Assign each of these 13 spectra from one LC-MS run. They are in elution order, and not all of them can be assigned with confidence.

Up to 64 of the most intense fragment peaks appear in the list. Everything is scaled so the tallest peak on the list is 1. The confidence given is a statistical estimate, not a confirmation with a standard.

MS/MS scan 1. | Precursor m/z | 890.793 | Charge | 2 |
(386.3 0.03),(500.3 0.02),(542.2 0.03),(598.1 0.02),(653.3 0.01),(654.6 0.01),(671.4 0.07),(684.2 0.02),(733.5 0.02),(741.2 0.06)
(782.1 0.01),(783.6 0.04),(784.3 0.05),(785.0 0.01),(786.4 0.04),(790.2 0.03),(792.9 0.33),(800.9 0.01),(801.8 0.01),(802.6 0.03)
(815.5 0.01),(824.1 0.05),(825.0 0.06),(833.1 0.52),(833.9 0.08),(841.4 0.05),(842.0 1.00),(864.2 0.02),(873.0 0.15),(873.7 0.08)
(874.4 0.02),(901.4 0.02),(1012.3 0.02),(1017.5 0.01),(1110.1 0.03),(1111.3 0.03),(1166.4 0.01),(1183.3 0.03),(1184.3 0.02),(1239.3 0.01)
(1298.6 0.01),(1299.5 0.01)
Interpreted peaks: y3 at 386.3, y4 at 542.2, y5 at 671.4, y6 at 786.4, y7 at 901.4, y9 at 1183.3, y12++ at 790.2, b9 at 1110.1, b10 at 1239.3, y11-H3PO4++ at 684.2, y12-H3PO4++ at 741.2, b7-H3PO4 at 782.1, b9-H3PO4 at 1012.3, precursor-H3PO4++ at 842.0, y9 isotope at 1184.3
Shortlist: {"NSNS(+79.97)DS(+79.97)DDDERPNR": "near certain, 99%"}
Chemical formula: C59H95N23O37P2
Intensity explained: 46%
From protein: RNA polymerase-associated protein CTR9 homolog (Ctr9, Q62018)
Protein positions: 1036-1049
Precursor neutral mass: 1779.571 Da

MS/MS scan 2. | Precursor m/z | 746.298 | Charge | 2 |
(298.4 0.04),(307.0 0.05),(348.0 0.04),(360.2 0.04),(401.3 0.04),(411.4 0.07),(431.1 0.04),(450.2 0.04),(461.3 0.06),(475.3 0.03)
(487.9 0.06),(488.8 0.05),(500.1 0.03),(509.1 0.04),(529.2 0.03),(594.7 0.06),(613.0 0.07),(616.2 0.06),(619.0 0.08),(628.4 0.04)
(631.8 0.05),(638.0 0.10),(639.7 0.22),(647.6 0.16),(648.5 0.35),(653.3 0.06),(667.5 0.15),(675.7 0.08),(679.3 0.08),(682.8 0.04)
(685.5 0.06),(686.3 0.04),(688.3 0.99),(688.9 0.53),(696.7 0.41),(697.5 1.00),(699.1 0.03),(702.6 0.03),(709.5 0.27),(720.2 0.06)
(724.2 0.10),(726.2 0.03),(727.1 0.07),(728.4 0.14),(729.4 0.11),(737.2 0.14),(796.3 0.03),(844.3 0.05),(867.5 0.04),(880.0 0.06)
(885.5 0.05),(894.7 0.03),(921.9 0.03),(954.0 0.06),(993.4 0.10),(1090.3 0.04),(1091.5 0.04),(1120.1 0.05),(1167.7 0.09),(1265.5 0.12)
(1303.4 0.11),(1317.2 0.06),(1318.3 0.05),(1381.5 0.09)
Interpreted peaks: y3 at 401.3, y4 at 529.2, y5 at 616.2, b4 at 509.1, b6 at 709.5, b9 at 1091.5, y6-H3PO4 at 685.5, y8-H3PO4 at 885.5, b4-H3PO4 at 411.4, b9-H3PO4 at 993.4, b10-H3PO4 at 1090.3, precursor-H3PO4++ at 697.5, precursor-H2O++ at 737.2
Shortlist: {"VKNS(+79.97)AES(+79.97)SQPER": "very likely, 90%", "VKNS(+79.97)AESS(+79.97)QPER": "long shot, 10%"}
Chemical formula: C53H92N18O28P2
Intensity explained: 26%
From protein: Nucleolar protein 8 (Nol8, Q3UHX0)
Protein positions: 380-391
Precursor neutral mass: 1490.581 Da

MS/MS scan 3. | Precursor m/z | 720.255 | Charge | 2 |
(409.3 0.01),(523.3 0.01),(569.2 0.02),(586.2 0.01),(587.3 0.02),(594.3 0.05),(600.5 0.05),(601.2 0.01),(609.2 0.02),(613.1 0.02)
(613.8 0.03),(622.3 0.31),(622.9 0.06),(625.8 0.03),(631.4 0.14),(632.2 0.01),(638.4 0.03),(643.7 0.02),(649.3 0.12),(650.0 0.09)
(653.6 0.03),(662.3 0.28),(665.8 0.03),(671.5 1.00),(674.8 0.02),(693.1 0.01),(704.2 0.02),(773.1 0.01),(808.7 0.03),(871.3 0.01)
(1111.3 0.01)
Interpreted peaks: y9-H3PO4++ at 594.3, b6-H3PO4 at 638.4, precursor-H3PO4++ at 671.5
Shortlist: {"GPREES(+79.97)T(+79.97)SC(+57.02)TR": "long shot, 35%", "GPREES(+79.97)TS(+79.97)C(+57.02)TR": "long shot, 30%", "GPREES(+79.97)TSC(+57.02)T(+79.97)R": "long shot, 15%", "something else": "long shot, 20%"}
From protein: Melanoma-associated antigen B4 (Mageb4, A2A9R3)
Protein positions: 88-98
Precursor neutral mass: 1438.495 Da

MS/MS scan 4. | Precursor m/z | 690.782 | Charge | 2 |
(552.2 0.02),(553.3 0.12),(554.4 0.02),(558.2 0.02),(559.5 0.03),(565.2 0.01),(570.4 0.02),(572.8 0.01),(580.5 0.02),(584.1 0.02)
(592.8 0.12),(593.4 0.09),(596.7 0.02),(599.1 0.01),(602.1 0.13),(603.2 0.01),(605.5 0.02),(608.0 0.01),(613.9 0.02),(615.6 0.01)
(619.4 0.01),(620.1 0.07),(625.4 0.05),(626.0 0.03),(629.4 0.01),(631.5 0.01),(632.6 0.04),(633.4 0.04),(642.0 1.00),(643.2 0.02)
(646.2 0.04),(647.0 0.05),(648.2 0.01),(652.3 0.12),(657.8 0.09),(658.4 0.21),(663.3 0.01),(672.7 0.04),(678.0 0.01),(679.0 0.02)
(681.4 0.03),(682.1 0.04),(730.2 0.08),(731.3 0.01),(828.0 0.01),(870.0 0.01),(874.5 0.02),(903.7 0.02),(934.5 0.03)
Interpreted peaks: no assignments
Shortlist: not identified
Precursor neutral mass: 1379.549 Da

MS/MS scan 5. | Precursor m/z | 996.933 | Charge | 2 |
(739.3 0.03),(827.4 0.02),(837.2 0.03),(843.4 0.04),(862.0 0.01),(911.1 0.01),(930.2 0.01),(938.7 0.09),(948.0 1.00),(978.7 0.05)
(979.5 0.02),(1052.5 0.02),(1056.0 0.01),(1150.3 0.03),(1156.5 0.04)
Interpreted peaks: y9 at 843.4, y12 at 1156.5, b7 at 837.2, b8 at 938.7, b10 at 1150.3, b10-H3PO4 at 1052.5, precursor-H3PO4++ at 948.0
Shortlist: {"TAS(+79.97)RPEDTPDSPSGPSSPK": "likely, 75%", "T(+79.97)ASRPEDTPDSPSGPSSPK": "long shot, 10%", "something else": "long shot, 15%"}
From protein: F-actin-uncapping protein LRRC16A (Carmil1, Q6EDY6)
Protein positions: 1279-1297
Precursor neutral mass: 1991.851 Da

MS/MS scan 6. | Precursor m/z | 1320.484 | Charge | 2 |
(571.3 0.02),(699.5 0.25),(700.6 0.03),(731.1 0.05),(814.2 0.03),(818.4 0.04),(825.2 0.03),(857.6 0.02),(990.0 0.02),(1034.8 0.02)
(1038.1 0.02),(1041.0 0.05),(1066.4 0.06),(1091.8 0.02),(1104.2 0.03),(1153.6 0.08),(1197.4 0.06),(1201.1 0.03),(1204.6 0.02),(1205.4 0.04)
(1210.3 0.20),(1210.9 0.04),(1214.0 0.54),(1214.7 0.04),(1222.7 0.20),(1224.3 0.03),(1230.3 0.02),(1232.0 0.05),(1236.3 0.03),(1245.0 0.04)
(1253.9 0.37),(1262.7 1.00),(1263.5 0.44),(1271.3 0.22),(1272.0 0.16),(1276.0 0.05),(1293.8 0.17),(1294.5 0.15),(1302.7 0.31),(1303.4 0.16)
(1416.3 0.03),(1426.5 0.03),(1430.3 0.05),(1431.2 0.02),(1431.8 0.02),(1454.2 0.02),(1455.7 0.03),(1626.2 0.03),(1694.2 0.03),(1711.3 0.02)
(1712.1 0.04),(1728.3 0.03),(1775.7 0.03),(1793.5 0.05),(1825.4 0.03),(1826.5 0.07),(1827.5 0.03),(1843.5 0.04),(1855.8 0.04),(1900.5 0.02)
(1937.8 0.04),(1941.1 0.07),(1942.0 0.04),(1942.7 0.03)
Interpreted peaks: y6 at 571.3, y8 at 699.5, y12 at 1153.6, y13 at 1210.3, y22++ at 1066.4, b14 at 1430.3, b18 at 1826.5, y18-H2O at 1775.7, y19-H2O at 1942.7, b18-H3PO4 at 1728.3, b19-H3PO4 at 1843.5, b20-H3PO4 at 1900.5, precursor-H3PO4++ at 1271.3, y8 isotope at 700.6, b14 isotope at 1431.2, b18 isotope at 1827.5
Shortlist: {"C(+57.02)SSSSGGGS(+79.97)S(+79.97)GDEDGPELDGAPGGGKR": "long shot, 25%", "C(+57.02)SSS(+79.97)SGGGS(+79.97)SGDEDGPELDGAPGGGKR": "long shot, 10%", "C(+57.02)SSSS(+79.97)GGGS(+79.97)SGDEDGPELDGAPGGGKR": "long shot, 10%", "C(+57.02)SSS(+79.97)SGGGSS(+79.97)GDEDGPELDGAPGGGKR": "long shot, 5%", "something else": "toss-up, 50%"}
Precursor neutral mass: 2638.953 Da

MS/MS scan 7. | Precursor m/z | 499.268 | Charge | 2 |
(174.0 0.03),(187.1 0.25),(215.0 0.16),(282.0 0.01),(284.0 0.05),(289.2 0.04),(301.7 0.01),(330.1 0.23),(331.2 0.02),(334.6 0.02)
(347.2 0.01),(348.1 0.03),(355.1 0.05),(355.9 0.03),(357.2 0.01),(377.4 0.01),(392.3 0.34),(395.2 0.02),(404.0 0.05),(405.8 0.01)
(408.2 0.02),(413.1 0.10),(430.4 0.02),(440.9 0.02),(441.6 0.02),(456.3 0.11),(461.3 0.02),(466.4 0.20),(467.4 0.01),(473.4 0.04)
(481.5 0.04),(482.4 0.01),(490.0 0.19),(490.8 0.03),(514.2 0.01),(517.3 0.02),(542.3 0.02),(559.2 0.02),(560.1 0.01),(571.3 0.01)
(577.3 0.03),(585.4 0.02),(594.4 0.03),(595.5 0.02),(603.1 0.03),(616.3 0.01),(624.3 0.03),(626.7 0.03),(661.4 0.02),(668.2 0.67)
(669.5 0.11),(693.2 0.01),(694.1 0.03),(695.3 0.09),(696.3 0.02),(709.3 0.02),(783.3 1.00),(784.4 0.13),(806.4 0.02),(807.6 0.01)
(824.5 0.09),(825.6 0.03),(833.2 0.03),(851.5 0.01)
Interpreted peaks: y4 at 456.3, y6 at 668.2, y7 at 783.3, y7++ at 392.3, b2 at 215.0, b3 at 330.1, b8-NH3 at 806.4, a2 at 187.1, precursor-H2O++ at 490.0, y7 isotope at 784.4
Shortlist: {"TLDPDPAIR": "likely, 65%", "something else": "long shot, 35%"}
Precursor neutral mass: 996.521 Da

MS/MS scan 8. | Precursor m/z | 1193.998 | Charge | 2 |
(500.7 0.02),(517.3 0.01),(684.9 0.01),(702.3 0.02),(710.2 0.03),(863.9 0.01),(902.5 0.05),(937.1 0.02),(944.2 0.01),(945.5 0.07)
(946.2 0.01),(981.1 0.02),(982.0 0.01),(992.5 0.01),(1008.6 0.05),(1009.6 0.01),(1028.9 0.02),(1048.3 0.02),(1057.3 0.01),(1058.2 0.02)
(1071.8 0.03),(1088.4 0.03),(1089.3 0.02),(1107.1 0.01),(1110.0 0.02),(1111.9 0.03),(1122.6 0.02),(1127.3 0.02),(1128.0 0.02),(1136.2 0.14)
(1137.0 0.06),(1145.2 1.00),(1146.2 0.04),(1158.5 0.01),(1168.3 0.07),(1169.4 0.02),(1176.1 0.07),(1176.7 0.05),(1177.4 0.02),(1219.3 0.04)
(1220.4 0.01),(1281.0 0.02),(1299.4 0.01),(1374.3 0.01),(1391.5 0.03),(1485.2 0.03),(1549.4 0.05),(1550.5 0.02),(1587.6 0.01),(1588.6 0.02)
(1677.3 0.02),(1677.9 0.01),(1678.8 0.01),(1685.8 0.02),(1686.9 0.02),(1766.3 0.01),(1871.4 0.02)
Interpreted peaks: y7 at 702.3, y9 at 902.5, y11 at 1088.4, y12 at 1219.3, y14 at 1391.5, y16 at 1549.4, y19++ at 945.5, b6 at 710.2, b11 at 1168.3, y21-H3PO4++ at 1008.6, b16-H3PO4 at 1587.6, b22-H3PO4++ at 1071.8, precursor-H3PO4++ at 1145.2, y11 isotope at 1089.3, b11 isotope at 1169.4, y12 isotope at 1220.4, y16 isotope at 1550.5
Shortlist: {"SWGS(+79.97)PDKGTGDMSVAEGQQGQGK": "near certain, 98%"}
Chemical formula: C94H148N29O40PS
Intensity explained: 63%
From protein: Paraneoplastic antigen-like protein 5 (Pnma5, Q5DTT8)
Protein positions: 457-479
Precursor neutral mass: 2385.981 Da

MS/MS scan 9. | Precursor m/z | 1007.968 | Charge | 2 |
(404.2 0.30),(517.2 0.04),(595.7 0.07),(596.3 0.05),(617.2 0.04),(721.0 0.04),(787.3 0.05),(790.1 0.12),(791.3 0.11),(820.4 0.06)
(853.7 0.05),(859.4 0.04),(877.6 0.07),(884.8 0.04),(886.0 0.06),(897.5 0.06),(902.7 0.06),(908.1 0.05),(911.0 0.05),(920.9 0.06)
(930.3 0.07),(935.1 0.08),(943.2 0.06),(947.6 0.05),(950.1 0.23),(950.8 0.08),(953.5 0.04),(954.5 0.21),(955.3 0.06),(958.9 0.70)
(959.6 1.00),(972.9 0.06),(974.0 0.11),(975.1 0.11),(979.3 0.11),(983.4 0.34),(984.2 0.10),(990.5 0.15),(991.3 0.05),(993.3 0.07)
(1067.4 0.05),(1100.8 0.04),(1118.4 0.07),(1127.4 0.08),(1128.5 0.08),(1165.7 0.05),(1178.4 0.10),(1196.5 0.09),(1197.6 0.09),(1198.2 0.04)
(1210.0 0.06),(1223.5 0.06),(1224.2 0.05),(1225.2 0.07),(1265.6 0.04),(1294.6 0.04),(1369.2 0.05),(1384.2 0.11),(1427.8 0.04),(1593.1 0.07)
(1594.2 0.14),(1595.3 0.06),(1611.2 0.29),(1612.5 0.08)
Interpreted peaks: y3 at 404.2, y7 at 954.5, y8 at 1067.4, y16++ at 958.9, b7 at 790.1, b12 at 1384.2, b9-H2O at 930.3, a11 at 1196.5, y7 isotope at 955.3
Shortlist: {"VTNIC(+57.02)SDGTLYC(+57.02)QVPC(+57.02)K": "likely, 70%", "something else": "long shot, 30%"}
Precursor neutral mass: 2013.921 Da

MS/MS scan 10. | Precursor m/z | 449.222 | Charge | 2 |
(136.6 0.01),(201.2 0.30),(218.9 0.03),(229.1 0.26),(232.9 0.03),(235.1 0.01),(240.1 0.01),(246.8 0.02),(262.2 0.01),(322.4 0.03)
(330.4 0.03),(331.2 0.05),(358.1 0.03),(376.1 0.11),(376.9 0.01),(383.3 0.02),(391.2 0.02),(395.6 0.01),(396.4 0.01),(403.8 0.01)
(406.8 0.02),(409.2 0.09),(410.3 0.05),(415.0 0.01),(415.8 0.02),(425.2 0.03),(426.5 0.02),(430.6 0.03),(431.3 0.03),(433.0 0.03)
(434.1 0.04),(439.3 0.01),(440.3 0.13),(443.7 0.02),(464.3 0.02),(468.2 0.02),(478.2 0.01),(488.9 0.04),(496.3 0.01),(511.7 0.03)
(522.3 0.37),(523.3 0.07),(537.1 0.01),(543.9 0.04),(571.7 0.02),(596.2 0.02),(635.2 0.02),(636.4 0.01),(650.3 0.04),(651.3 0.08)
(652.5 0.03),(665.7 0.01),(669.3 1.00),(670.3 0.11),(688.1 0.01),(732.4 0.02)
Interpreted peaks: y3 at 425.2, y4 at 522.3, y5 at 669.3, b2 at 229.1, b3 at 376.1, y5-H2O at 651.3, b3-H2O at 358.1, a2 at 201.2, precursor-H2O++ at 440.3, b3 isotope at 376.9, y4 isotope at 523.3, y5 isotope at 670.3
Shortlist: {"DLFPYDK": "likely, 80%", "something else": "long shot, 20%"}
Precursor neutral mass: 896.429 Da

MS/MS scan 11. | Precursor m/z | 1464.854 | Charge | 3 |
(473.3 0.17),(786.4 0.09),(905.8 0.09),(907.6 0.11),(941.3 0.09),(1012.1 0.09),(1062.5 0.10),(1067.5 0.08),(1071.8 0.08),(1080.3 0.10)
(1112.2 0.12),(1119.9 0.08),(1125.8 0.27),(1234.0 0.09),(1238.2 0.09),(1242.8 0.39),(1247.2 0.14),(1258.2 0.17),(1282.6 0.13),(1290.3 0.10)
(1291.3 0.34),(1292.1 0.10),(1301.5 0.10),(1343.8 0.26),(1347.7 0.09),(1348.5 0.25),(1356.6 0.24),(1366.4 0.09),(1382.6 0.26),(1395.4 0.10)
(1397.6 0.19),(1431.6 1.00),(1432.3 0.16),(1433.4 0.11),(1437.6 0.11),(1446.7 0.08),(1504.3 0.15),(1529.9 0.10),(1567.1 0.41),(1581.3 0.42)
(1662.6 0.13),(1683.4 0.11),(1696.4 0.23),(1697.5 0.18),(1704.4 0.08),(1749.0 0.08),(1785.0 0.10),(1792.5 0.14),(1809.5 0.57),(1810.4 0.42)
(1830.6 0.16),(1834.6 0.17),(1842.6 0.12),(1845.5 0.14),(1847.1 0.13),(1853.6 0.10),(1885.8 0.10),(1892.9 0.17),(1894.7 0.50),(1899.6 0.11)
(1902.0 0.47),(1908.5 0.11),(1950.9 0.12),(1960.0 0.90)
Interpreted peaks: no assignments
Shortlist: not identified
Precursor neutral mass: 4391.540 Da

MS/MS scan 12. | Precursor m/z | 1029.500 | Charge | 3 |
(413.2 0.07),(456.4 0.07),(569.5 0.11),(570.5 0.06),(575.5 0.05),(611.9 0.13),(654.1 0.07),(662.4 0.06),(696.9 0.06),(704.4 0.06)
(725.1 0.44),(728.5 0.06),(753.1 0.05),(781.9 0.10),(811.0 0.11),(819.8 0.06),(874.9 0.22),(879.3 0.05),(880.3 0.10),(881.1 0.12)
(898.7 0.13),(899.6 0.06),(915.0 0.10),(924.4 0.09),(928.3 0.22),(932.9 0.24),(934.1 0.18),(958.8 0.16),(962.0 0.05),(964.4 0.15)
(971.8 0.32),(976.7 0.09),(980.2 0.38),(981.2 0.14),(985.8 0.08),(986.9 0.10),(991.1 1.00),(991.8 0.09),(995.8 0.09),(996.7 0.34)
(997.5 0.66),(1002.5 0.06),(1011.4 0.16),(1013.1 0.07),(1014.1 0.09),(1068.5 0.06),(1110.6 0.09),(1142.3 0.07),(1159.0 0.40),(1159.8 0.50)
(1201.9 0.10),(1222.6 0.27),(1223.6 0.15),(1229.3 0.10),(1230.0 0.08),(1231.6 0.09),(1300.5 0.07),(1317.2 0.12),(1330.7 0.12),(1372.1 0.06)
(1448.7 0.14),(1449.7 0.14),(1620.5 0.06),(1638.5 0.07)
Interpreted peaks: y4 at 456.4, y5 at 569.5, y9 at 1011.4, y10 at 1068.5, y12 at 1222.6, y12++ at 611.9, y14 at 1448.7, y14++ at 725.1, y15++ at 781.9, y18++ at 964.4, y20++ at 1110.6, y21++ at 1159.0, b16 at 1638.5, b18++ at 932.9, b29+++ at 971.8, b12-H2O at 1142.3, b13-H3PO4 at 1229.3, b16-H2O at 1620.5, b28-H3PO4++ at 1372.1, y17++ or y8-H2O at 880.3, b18-NH3++ or b18-H2O++ at 924.4, precursor-H3PO4+++ at 996.7, y12 isotope at 1223.6, y14 isotope at 1449.7
Shortlist: {"S(+79.97)SGGGAATTPRHS(+79.97)PTLPEPGGLSLELPLAR": "toss-up, 50%", "SS(+79.97)GGGAATTPRHS(+79.97)PTLPEPGGLSLELPLAR": "long shot, 20%", "SSGGGAATT(+79.97)PRHS(+79.97)PTLPEPGGLSLELPLAR": "long shot, 10%", "S(+79.97)SGGGAATTPRHSPT(+79.97)LPEPGGLSLELPLAR": "long shot, 5%"}
From protein: RNA-binding protein MEX3D (Mex3d, Q3UE17)
Protein positions: 483-512
Precursor neutral mass: 3085.478 Da

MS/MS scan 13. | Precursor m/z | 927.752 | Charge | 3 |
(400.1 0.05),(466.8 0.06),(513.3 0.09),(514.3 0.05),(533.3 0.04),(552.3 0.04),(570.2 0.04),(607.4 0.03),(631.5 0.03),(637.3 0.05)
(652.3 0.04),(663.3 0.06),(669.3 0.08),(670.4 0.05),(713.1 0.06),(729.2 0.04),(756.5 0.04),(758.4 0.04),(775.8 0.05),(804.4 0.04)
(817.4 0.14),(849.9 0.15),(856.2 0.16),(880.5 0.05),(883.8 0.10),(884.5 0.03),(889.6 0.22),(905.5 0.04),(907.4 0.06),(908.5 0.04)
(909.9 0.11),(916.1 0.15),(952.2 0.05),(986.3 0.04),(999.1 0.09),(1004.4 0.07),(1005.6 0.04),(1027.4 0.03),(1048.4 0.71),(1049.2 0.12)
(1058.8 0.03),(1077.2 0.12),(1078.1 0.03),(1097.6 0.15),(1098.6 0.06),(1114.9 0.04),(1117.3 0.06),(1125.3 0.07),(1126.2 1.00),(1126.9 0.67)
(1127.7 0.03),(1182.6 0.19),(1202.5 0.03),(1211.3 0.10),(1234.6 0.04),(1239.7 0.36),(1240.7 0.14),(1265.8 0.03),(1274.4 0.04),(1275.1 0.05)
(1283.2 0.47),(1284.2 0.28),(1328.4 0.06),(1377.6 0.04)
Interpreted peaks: y5 at 663.3, y15++ at 889.6, y18++ at 1048.4, y19++ at 1097.6, y20++ at 1126.2, y21++ at 1182.6, y22++ at 1211.3, y23++ at 1239.7, y24++ at 1283.2, y24+++ at 856.2, b10 at 905.5, y7-H2O at 817.4, y18-H3PO4++ at 999.1, y20-H3PO4++ at 1077.2, y24-H2O+++ at 849.9, b5-H2O at 400.1, b6-H2O at 513.3, b7-H2O at 570.2, b8-H2O at 669.3, b14-H2O at 1377.6
Shortlist: {"SESGGLGVSMVEYVLSSS(+79.97)PGDSC(+57.02)LRK": "toss-up, 60%", "SESGGLGVSMVEYVLS(+79.97)SSPGDSC(+57.02)LRK": "long shot, 20%", "SESGGLGVSMVEYVLSS(+79.97)SPGDSC(+57.02)LRK": "long shot, 15%"}
From protein: Pumilio homolog 1 (Pum1, Q80U78)
Protein positions: 212-237
Precursor neutral mass: 2780.234 Da

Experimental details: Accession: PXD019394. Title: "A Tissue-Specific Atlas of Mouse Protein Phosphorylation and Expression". The sample was sourced from Mus musculus. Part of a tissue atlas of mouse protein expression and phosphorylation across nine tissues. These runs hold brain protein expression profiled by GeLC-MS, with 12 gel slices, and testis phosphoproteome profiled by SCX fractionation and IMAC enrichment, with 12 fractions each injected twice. Sample details: run type: fraction series; material: testis; extract: phosphopeptides, SCX-IMAC enrichment; fraction: 7. Proteolysis: trypsin. Instrument used: LTQ Orbitrap. Fragmentation used: CID. MS2 resolution: low (0.5 m/z tolerance).